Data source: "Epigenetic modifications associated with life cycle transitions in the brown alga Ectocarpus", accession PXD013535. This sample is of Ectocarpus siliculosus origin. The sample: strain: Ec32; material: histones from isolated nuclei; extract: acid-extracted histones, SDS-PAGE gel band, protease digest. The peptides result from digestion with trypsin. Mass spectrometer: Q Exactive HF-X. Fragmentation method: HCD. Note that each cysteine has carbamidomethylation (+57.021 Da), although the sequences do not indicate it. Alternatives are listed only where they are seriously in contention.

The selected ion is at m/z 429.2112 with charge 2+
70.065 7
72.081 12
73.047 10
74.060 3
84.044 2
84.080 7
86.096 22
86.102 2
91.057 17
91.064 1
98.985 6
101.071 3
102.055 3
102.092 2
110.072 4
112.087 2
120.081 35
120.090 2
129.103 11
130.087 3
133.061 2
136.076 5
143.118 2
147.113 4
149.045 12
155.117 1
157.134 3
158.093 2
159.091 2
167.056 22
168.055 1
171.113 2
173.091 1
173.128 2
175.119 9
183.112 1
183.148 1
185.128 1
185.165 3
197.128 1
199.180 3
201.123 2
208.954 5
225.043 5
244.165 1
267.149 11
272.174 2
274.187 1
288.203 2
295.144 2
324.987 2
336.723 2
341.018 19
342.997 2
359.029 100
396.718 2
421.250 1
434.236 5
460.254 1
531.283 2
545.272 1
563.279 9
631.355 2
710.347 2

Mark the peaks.
175.119: y1, 434.236: y4, 563.279: y5, 710.347: y6, 295.144: b2, 158.093: y1-NH3, 545.272: y5-H2O, 267.149: a2, 74.060: Imm-T, 84.044: Imm-E-H2O, 102.055: Imm-E, 112.087: Imm-R-NH3, 120.081: Imm-F

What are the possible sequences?
1) FFETSAR - 0.98

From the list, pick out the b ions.
b2.